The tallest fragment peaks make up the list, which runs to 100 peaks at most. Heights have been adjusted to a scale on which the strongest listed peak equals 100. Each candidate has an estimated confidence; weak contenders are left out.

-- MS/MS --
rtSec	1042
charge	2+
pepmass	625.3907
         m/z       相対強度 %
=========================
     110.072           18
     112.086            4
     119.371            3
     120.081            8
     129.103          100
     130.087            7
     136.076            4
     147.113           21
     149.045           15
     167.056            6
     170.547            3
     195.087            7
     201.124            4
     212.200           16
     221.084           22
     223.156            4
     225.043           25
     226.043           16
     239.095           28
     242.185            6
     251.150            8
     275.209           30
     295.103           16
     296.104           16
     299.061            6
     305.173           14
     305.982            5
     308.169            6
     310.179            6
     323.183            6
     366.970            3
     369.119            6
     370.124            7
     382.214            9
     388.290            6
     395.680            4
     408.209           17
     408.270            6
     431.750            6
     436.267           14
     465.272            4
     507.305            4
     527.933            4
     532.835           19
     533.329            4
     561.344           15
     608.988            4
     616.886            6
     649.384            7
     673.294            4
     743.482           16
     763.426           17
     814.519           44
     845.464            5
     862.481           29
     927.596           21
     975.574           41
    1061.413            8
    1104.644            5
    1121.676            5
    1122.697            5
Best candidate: KGHLAAANVLKK
Match confidence: 99%
Alternative assignments: n/a
Theoretical neutral mass: 1248.7666 Da; Bond coverage: 10 of 11; Observed mass: 1248.767 Da; Residues whose order the peaks leave open: none
Matched peaks: immonium H at 110.072, y1-18 at 129.103, y1-17 at 130.087, y1 at 147.113, internal GH at 195.087, internal HL-28 at 223.156, internal LK at 242.185, internal HL at 251.150, y2 at 275.209, b3-18 at 305.173, b3 at 323.183, b8^2 at 382.214, y3 at 388.290, a4 at 408.270, b9^2 at 431.750, b4 at 436.267, b5 at 507.305, y10^2 at 532.835, y11^2 at 561.344, parent-17^2 at 616.886, b7 at 649.384, y7 at 743.482, b8 at 763.426, y8 at 814.519, b9-17 at 845.464, b9 at 862.481, y9 at 927.596, b10 at 975.574, y11-17 at 1104.644, y11 at 1121.676

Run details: Sample: Clostridioides difficile 630. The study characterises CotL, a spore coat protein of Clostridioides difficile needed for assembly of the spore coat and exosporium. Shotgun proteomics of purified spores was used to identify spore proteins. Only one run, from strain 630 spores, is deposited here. Protein cleavage by trypsin. Measured on Q Exactive HF (HCD).